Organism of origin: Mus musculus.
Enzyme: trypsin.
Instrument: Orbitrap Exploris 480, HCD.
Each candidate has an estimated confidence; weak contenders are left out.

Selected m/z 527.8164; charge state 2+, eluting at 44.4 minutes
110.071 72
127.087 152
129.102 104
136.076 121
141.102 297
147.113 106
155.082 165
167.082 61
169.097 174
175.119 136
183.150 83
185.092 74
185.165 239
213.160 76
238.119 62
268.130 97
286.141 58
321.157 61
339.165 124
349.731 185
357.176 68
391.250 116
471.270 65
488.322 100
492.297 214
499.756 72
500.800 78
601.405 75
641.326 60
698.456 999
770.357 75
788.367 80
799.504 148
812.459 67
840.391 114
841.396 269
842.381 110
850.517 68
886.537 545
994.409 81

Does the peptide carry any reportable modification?
Negative.

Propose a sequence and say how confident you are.
APSTPLLTVR
Certainty: confident

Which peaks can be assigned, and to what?
698.456 -> y6, 886.537 -> y8, 141.102 -> a2, 492.297 -> y9^2, 349.731 -> y6^2, 169.097 -> b2, 799.504 -> y7, 175.119 -> y1, 339.165 -> b4-H2O, 391.250 -> y7-H2O^2, 488.322 -> y4, 268.130 -> int. PST-H2O, 601.405 -> y5, 185.092 -> int. PS, 357.176 -> b4, 238.119 -> b3-H2O, 167.082 -> int. PS-H2O, 286.141 -> int. PST